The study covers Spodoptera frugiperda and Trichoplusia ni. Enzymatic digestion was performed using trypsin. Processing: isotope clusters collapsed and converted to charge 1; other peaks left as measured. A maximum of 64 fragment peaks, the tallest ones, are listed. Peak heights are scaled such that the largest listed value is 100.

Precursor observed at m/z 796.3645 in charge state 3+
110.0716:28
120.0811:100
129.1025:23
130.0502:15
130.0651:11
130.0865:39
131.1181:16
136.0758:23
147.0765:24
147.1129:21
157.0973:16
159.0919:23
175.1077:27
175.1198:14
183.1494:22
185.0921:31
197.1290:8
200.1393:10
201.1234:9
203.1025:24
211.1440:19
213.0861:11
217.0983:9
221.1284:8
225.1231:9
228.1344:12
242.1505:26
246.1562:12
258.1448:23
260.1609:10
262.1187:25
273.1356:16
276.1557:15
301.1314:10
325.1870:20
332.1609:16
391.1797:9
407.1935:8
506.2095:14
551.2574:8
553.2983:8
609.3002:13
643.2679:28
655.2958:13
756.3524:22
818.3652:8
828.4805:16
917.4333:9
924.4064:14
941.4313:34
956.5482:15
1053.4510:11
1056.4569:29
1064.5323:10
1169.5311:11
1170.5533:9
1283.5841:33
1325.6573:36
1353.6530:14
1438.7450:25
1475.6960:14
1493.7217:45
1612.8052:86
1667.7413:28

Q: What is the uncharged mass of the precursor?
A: M = (m/z − 1.00728) × 3 = 2386.072 Da.

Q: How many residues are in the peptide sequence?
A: Peptide length = 20 residues.

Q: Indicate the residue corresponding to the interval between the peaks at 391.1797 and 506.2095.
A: Spacing 115.0298 -> aspartate (D), residue mass 115.0269.

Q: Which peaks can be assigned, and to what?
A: 110.0716 = immonium H; 120.0811 = immonium F; 129.1025 = y1-H2O; 130.0865 = y1-NH3; 147.1129 = y1; 159.0919 = immonium W; 175.1077 = a2; 183.1494 = internal PL-CO; 185.0921 = b2-H2O; 200.1393 = internal LN-CO; 203.1025 = b2; 211.1440 = internal PL; 213.0861 = internal DP; 228.1344 = internal LN; 242.1505 = internal QL; 258.1448 = y2-H2O; 262.1187 = internal FN; 273.1356 = internal NW-CO; 276.1557 = y2; 301.1314 = internal NW; 325.1870 = internal PLN; 332.1609 = b3-H2O; 391.1797 = y3; 506.2095 = y4; 553.2983 = internal PLNLD; 643.2679 = y5; 756.3524 = y6; 924.4064 = y8-NH3; 941.4313 = y8; 1056.4569 = y9; 1283.5841 = y11; 1493.7217 = y13

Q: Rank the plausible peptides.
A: TTFNWEDPLNLDGQLHDDEK - confident, 99%

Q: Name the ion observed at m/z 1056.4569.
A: The peak at m/z 1056.4569 is the ion y9, which here means the last 9 residues (DGQLHDDEK), charge 1+.

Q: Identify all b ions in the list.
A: b2.